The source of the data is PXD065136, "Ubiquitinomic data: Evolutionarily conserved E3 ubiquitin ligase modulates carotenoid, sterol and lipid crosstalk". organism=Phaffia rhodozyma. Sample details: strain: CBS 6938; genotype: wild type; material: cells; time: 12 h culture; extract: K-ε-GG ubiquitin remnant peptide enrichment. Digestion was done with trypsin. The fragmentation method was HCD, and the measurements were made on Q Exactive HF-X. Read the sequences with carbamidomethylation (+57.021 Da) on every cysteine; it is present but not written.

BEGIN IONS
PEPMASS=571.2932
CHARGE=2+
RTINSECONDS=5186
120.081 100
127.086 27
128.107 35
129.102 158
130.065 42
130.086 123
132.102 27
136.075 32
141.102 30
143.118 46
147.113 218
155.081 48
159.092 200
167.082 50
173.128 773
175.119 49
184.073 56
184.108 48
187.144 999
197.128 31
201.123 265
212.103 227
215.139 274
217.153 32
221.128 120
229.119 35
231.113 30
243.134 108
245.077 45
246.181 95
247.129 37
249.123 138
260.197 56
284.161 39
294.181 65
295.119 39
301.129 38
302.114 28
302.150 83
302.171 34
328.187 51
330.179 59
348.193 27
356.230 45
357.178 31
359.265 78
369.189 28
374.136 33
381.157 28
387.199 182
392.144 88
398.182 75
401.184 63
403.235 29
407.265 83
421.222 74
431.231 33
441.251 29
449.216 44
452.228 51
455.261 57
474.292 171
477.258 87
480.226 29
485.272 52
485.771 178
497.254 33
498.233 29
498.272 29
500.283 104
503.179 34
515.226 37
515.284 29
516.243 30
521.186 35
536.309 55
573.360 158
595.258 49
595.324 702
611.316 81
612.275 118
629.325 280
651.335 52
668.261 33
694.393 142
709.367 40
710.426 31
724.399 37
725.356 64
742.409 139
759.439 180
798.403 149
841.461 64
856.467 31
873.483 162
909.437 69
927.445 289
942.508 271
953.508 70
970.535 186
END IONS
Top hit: TLEFDEFLK
How sure: firm, 99%
Modifications: none
Chemical formula: C54H80N10O17
Calculated monoisotopic mass: 1140.5703 Da
Precursor error: +1.4 ppm
Cleavages seen: 7 of 8
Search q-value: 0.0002
Taxon: Phaffia rhodozyma
Neutral mass: 1140.572 Da
Residues whose order the peaks leave open: T1-L2
Ions assigned: 120.081 imm(F); 129.102 y1-H2O; 130.086 y1-NH3; 147.113 y1; 187.144 a2; 197.128 b2-H2O; 215.139 b2; 260.197 y2; 374.136 int EFD-H2O; 392.144 int EFD; 407.265 y3; 521.186 int EFDE; 536.309 y4; 651.335 y5; 798.403 y6; 909.437 y7-H2O; 927.445 y7
Probably co-isolated: TVTFVPGFFK (2+), giving 201.123 b2; 294.181 y2; 302.171 b3; 441.251 y3; 498.272 y4; 595.324 y5; 694.393 y6; 841.461 y7; 942.508 y8